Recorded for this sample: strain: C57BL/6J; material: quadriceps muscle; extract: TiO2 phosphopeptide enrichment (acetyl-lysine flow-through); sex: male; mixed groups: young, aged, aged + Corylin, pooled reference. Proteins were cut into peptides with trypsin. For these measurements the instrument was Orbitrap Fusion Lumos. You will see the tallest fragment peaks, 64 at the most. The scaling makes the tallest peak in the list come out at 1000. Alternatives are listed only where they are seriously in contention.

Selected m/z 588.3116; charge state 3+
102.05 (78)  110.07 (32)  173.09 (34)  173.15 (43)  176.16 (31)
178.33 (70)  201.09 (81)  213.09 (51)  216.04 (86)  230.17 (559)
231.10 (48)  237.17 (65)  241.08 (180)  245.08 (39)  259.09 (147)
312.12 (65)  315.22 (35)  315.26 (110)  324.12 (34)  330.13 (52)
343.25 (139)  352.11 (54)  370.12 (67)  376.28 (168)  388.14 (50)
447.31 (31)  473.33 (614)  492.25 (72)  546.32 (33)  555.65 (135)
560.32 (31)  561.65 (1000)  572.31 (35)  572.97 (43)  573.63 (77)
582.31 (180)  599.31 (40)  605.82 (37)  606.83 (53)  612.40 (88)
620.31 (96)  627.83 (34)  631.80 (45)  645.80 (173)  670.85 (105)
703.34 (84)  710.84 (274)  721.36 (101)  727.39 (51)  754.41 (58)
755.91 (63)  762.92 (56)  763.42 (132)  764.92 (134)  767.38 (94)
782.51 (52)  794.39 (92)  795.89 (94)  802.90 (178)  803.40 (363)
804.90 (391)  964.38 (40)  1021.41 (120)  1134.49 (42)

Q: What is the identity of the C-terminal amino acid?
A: The residue is lysine (K).

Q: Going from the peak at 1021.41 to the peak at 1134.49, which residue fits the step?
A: The interval measures 113.08 and matches leucine or isoleucine (L/I), residue mass 113.08.

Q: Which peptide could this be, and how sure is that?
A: [TMT6plex]-IC[Methylthio]QTY[Phospho]GLRPK[TMT6plex] [0.99]

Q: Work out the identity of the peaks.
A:
immonium Y(ph): 216.04
cleaved tag: 230.17
y2^2: 237.17
y3^2: 315.22
a1: 315.26
b1: 343.25
y1: 376.28
y2: 473.33
b2: 492.25
parent-H3PO4^3: 555.65
y7^2: 572.31
parent-H2O^3: 582.31
y3-NH3: 612.40
b3: 620.31
y8-NH3^2: 627.83
b8^2: 645.80
y9^2: 710.84
b4: 721.36
y5-NH3: 782.51
b5: 964.38
b6: 1021.41
b7: 1134.49

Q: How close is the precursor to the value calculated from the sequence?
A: The calculated value is m/z 588.3098, and the resulting error is +3.0 ppm.

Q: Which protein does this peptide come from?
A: Alpha-actinin-3 (Actn3, O88990), residues 591 to 600.

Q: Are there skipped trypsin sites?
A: No.

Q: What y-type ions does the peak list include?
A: y1, y2, y3, y7 and y9.